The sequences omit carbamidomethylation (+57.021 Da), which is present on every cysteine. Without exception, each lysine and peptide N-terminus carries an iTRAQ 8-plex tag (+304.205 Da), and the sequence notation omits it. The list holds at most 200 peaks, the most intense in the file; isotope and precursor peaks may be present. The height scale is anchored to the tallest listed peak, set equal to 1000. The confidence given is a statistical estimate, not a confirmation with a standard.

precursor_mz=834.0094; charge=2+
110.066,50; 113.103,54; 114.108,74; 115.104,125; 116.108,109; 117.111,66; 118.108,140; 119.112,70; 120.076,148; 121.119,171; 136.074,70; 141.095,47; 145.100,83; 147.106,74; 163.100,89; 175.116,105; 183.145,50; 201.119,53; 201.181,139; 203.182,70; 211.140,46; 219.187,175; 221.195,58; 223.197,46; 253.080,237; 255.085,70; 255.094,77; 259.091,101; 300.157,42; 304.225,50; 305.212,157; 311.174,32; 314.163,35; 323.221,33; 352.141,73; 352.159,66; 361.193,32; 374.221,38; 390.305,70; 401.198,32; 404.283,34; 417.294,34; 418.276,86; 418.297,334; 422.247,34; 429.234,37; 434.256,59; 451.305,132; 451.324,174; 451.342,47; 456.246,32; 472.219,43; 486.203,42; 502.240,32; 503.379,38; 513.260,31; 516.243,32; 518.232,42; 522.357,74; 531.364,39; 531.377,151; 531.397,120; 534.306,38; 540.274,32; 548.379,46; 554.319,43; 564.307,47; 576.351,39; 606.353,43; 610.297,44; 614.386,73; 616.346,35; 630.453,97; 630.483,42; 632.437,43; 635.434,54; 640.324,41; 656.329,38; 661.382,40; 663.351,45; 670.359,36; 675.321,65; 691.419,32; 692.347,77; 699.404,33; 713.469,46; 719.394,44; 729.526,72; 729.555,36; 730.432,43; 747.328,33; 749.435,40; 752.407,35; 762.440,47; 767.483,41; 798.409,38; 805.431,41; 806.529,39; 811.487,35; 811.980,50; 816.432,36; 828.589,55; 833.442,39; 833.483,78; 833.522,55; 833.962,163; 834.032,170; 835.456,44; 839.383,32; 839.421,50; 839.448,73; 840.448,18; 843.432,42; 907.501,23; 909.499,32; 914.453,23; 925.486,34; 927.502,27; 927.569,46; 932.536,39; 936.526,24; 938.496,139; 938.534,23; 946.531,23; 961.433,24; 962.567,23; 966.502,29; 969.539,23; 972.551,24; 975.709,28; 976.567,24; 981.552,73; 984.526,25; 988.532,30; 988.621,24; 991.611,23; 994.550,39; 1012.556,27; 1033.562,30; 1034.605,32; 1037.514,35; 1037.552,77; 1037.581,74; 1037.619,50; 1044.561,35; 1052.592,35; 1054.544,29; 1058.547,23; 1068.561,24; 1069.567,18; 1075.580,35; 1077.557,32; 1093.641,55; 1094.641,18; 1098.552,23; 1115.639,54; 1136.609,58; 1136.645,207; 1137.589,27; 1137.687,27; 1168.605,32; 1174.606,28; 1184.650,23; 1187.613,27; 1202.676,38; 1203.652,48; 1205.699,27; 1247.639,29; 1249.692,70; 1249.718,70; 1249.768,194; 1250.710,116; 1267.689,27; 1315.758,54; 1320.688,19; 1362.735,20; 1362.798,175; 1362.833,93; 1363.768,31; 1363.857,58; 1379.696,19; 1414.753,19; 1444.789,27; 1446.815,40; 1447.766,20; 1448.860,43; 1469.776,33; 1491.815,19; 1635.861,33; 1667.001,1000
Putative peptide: LIVVVFPSFGER
How sure: very strong
Mods: only the fixed ones
Cleavages seen: 8 of 11
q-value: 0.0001
Measured neutral mass: 1666.004 Da
What each peak is: 175.116 y1 | 692.347 y6 | 839.421 y7 | 1037.552 y9 | 1136.609 y10 | 1249.692 y11 | 418.297 b1 | 531.377 b2 | 630.453 b3 | 729.526 b4 | 828.589 b5 | 1363.857 b10 | 675.321 y6-17 | 616.346 y11-18^2 | 390.305 a1 | 503.379 a2 | 1667.001 parent | 305.212 cleaved tag | 113.103 reporter ion | 114.108 reporter ion | 115.104 reporter ion | 116.108 reporter ion | 117.111 reporter ion | 118.108 reporter ion | 119.112 reporter ion | 121.119 reporter ion

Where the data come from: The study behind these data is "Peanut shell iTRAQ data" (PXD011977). The specimen is from Arachis hypogaea. Conditions of this sample: run type: fraction series; material: shell; extract: high-pH reversed-phase peptide fraction; itraq channels: mixed treatment conditions. Protease: trypsin. The data come from TripleTOF 5600.